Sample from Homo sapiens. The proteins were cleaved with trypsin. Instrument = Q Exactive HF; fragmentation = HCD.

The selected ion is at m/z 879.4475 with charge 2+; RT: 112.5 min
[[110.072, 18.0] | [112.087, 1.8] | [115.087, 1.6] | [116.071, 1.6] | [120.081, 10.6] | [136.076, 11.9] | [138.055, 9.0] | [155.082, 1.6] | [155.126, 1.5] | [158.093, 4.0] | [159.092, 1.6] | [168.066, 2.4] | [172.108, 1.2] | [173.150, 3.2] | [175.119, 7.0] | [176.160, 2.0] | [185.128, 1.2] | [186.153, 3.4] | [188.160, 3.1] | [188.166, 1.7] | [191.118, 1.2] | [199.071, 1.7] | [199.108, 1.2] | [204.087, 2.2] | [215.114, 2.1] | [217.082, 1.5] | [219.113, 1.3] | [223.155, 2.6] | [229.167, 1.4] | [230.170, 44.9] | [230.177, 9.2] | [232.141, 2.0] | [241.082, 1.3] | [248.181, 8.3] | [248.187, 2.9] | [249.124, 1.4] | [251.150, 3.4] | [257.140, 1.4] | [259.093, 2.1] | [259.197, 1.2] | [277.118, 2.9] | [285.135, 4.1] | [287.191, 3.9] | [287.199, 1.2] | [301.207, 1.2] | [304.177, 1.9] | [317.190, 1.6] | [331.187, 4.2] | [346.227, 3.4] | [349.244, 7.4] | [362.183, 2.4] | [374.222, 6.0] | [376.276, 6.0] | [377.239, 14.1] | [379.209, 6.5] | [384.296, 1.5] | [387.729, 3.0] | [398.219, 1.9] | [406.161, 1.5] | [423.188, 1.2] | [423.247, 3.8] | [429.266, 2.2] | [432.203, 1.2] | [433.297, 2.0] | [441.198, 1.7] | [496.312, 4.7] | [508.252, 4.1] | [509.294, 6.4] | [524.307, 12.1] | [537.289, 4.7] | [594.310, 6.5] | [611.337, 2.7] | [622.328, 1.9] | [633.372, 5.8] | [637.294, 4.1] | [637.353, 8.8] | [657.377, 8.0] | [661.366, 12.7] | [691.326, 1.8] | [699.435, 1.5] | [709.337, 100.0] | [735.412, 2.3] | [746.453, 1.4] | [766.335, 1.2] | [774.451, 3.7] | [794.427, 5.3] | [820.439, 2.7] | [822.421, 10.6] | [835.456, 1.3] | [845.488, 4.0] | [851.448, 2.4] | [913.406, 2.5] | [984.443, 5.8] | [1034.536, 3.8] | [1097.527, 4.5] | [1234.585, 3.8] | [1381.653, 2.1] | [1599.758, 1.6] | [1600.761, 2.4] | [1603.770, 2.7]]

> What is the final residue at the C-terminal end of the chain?
Residue: arginine (R).

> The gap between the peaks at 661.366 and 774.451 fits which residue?
The residue matching the gap of 113.085 is leucine or isoleucine (L/I), residue mass 113.084.

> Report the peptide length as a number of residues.
12 residues in total.

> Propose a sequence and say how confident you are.
[+229.1629]-FFHLAFEEEFGR, probability 99%

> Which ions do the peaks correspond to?
110.072 (H immonium), 112.087 (R-NH3 immonium), 120.081 (F immonium), 158.093 (y1-NH3), 175.119 (y1), 215.114 (y2-NH3), 230.170 (tag ion), 232.141 (y2), 349.244 (a1), 362.183 (y3-NH3), 377.239 (b1), 379.209 (y3), 398.219 (FHL internal), 406.161 (FEE internal), 496.312 (a2), 508.252 (y4), 524.307 (b2), 633.372 (a3), 637.294 (y5), 661.366 (b3), 691.326 (y11++), 746.453 (a4), 766.335 (y6), 774.451 (b4), 845.488 (b5), 913.406 (y7), 984.443 (y8), 1097.527 (y9), 1234.585 (y10), 1381.653 (y11)

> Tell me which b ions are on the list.
b1, b2, b3, b4 and b5.